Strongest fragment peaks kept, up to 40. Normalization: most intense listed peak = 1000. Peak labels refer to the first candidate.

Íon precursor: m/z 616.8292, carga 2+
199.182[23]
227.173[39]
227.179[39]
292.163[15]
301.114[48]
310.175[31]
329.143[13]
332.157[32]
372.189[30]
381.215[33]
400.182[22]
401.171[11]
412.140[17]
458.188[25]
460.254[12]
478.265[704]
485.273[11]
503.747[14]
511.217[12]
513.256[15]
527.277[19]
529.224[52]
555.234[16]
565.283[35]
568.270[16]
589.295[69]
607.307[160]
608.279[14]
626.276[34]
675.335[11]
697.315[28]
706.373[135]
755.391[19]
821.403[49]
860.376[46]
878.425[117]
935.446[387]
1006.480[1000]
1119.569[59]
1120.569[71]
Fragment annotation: 199.18 [a2]; 227.17 [b2]; 292.16 [y2-H2O]; 301.11 [internal-AGGD]; 310.18 [y2]; 329.14 [internal-GGDV]; 381.22 [y3]; 460.25 [y4-H2O]; 478.27 [y4]; 503.75 [y10++]; 527.28 [b6]; 589.30 [y5-H2O]; 607.31 [y5]; 706.37 [y6]; 755.39 [b8]; 821.40 [y7]; 878.43 [y8]; 935.45 [y9]; 1006.48 [y10]; 1119.57 [y11]; 1120.57 [y11 iso1]
Putative peptide: LIAGGDVEPAYK
P(correct): 0.99
Other contenders: none close
Modified residues: none
Elemental formula: C56H89N13O18
Mass error: -0.8 ppm
Explained intensity: 87%
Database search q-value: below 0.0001
From protein: Tryptophan 2,3-dioxygenase (kynA, Q9A4E8)
Measured neutral mass: 1231.644 Da
Residues whose order the peaks leave open: Y11-K12

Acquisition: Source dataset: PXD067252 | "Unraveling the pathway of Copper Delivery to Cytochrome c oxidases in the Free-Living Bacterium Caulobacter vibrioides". Organism(s): Caulobacter vibrioides NA1000. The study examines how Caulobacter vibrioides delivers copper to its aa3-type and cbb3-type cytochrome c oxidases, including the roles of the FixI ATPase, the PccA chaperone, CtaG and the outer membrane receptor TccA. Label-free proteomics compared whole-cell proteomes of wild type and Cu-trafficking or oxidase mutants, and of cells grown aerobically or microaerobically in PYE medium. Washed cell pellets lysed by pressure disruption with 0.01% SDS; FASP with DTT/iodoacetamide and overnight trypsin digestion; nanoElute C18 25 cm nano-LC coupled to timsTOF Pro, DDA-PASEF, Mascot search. Digestion: trypsin. The mass spectrometer was timsTOF Pro.